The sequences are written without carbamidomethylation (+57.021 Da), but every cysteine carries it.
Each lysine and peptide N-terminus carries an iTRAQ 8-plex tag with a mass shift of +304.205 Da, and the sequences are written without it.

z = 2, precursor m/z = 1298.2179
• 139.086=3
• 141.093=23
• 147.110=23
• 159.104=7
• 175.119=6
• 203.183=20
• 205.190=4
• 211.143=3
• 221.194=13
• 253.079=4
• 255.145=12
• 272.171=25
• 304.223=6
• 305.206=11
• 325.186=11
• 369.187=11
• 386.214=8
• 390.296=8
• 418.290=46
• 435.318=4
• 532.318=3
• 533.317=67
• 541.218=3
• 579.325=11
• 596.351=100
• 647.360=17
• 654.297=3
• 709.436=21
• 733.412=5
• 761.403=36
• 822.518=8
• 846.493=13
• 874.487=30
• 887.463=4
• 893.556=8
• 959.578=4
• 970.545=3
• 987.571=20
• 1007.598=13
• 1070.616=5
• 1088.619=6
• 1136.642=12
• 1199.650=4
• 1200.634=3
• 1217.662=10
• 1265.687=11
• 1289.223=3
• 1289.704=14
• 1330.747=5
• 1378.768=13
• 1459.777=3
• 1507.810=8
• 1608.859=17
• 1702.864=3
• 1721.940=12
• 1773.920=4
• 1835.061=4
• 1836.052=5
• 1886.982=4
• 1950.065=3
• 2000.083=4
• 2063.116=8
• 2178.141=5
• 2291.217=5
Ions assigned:
y1: 175.119
y2: 272.171
y3: 386.214
y5: 596.351
y6: 709.436
y7: 822.518
y8: 893.556
y9: 1007.598
y10: 1136.642
y11: 1265.687
y12: 1378.768
y13: 1507.810
y14: 1608.859
y15: 1721.940
y18: 2063.116
y19: 2178.141
b1: 418.290
b2: 533.317
b3: 647.360
b4: 761.403
b5: 874.487
b6: 987.571
b7: 1088.619
b8: 1217.662
b9: 1330.747
b10: 1459.777
b12: 1702.864
b13: 1773.920
b14: 1886.982
b15: 2000.083
y2-NH3: 255.145
y3-NH3: 369.187
y5-NH3: 579.325
b6-NH3: 970.545
b7-H2O: 1070.616
b8-H2O: 1199.650
b8-NH3: 1200.634
a1: 390.296
a4: 733.412
a5: 846.493
a6: 959.578
parent-H2O 2+: 1289.223
parent-NH3 2+: 1289.704
internal-IP: 211.143
internal-PLN: 325.186
Putative peptide: LDNNLLTELEENAIIPLNPR - secure
Calculated mass: 2594.4222 Da
Error: -0.4 ppm
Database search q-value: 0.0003
Source protein: Putative leucine-rich glioma-inactivated protein 1-like (C7M84_006289, A0A3R7MFS1)
Position in protein: 25-44
Observed mass: 2594.421 Da
Order not shown by the fragments: P16-L17

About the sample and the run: organism=Penaeus vannamei. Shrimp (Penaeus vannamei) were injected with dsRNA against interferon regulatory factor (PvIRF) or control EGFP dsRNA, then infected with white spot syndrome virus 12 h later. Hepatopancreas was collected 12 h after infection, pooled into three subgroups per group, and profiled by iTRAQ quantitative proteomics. Sample details: material: hepatopancreas; treatment: white spot syndrome virus infection; time: 12 h post infection. Protease for the digest: trypsin. These spectra were measured on Q Exactive HF.